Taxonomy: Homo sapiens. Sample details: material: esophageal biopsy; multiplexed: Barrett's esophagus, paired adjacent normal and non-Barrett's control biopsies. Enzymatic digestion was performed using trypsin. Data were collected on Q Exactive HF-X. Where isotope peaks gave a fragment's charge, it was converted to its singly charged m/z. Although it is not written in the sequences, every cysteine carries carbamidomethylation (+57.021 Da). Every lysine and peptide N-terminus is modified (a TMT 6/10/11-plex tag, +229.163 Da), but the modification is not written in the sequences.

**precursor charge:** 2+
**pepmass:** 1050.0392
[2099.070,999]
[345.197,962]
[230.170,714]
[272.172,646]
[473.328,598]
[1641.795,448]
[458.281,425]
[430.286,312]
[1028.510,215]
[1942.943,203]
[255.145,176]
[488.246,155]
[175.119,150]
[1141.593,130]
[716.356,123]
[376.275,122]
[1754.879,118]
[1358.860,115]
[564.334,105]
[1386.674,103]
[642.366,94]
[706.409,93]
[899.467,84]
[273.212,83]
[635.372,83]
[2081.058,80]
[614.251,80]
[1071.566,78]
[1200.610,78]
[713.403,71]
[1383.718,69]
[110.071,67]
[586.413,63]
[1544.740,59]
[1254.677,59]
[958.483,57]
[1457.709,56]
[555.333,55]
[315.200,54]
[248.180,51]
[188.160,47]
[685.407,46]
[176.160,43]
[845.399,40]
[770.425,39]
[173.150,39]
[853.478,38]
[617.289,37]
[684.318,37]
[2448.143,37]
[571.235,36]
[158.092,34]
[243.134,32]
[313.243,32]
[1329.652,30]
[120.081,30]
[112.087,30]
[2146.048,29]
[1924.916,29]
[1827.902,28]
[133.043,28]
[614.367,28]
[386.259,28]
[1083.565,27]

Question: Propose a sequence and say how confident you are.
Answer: DLPSAGEEILEVESEPR (prob. 99%)

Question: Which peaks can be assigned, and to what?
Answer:
m/z 2099.07: precursor
m/z 345.20: b1
m/z 230.17: tag ion
m/z 272.17: y2
m/z 1641.80: y15
m/z 458.28: b2
m/z 430.29: a2
m/z 1028.51: b8
m/z 255.15: y2-NH3
m/z 488.25: y4
m/z 175.12: y1
m/z 1141.59: b9
m/z 716.36: y6
m/z 1754.88: y16
m/z 1386.67: y12
m/z 642.37: b4
m/z 899.47: b7
m/z 1071.57: y9
m/z 1200.61: y10
m/z 713.40: b5
m/z 1383.72: b11
m/z 1544.74: y14
m/z 1254.68: b10
m/z 958.48: y8
m/z 1457.71: y13
m/z 555.33: b3
m/z 685.41: a5
m/z 845.40: y7
m/z 770.43: b6
m/z 617.29: y5
m/z 571.24: internal-PSAGEE
m/z 158.09: y1-NH3
m/z 243.13: internal-EI
m/z 1329.65: y11
m/z 112.09: immonium R-NH3
m/z 1827.90: b15
m/z 614.37: a4

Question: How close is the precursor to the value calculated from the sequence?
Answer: Using the theoretical m/z of 1050.0389, one obtains an error of +0.3 ppm.

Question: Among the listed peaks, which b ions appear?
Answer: b1, b2, b3, b4, b5, b6, b7, b8, b9, b10, b11 and b15.

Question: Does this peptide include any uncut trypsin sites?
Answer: Missed cleavages: none.

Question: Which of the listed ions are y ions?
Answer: y1, y2, y4, y5, y6, y7, y8, y9, y10, y11, y12, y13, y14, y15 and y16.